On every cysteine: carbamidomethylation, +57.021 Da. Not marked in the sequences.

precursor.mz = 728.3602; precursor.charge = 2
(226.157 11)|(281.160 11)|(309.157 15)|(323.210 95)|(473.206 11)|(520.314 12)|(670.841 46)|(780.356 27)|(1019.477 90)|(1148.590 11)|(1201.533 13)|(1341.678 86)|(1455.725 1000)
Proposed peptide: GGPPKPAASCAMGVR (confidence 90%)
Formula: C60H102N20O18S2; Monoisotopic mass: 1454.7122 Da; Matched intensity: 86%; Bonds covered: 4 of 14; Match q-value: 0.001; Measured neutral mass: 1454.706 Da
Annotated peaks:
1455.725  p
1019.477  y10
1341.678  y13
780.356  y7
309.157  b4
281.160  a4

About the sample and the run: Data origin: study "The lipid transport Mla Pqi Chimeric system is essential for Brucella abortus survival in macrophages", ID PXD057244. In terms of species, the sample is from Brucella abortus. The study characterises Mpc, a lipid transport complex with homology to the Mla and Pqi systems, in Brucella abortus, looking at its roles in envelope stress tolerance, macrophage survival and outer membrane vesicle lipid composition. This proteomics dataset is a Strep-tag pull-down of MpcA from a strain carrying chromosomal MpcA-StrepTag, used to identify its interaction partners. The sample: material: cell lysate; extract: Strep-tag affinity pull-down of MpcA (MagStrep XT beads). The sample was digested using trypsin. Tandem mass spectra were obtained on timsTOF Pro.